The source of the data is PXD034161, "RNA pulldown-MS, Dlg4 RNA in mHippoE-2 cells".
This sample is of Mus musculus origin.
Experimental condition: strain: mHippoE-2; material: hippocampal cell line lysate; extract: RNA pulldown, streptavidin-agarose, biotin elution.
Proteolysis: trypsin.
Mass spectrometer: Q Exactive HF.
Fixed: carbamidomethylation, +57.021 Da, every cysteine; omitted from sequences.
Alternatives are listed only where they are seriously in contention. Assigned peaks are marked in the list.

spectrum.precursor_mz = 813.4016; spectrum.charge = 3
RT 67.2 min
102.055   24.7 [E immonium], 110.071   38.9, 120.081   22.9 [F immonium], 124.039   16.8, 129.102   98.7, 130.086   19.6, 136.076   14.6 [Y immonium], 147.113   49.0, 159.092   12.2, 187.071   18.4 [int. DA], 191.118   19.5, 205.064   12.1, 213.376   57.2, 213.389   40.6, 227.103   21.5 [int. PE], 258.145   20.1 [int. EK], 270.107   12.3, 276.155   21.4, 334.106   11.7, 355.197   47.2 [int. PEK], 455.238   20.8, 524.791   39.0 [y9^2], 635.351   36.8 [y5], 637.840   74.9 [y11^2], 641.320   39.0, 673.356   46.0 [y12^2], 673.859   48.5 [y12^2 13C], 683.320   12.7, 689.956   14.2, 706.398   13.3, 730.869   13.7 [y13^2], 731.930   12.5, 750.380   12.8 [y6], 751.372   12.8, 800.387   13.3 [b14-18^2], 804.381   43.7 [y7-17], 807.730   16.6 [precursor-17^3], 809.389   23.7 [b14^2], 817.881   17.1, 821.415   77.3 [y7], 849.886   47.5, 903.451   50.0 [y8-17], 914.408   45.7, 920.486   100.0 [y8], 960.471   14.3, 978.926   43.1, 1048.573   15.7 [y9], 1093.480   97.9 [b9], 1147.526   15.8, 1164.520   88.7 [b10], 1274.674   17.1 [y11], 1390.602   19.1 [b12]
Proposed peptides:
1. GRYEITEEDAPEKVADEIAFR, 0.90
Chemical formula: C106H164N28O38
Mass error: +2.8 ppm
Bond coverage: 8 of 20
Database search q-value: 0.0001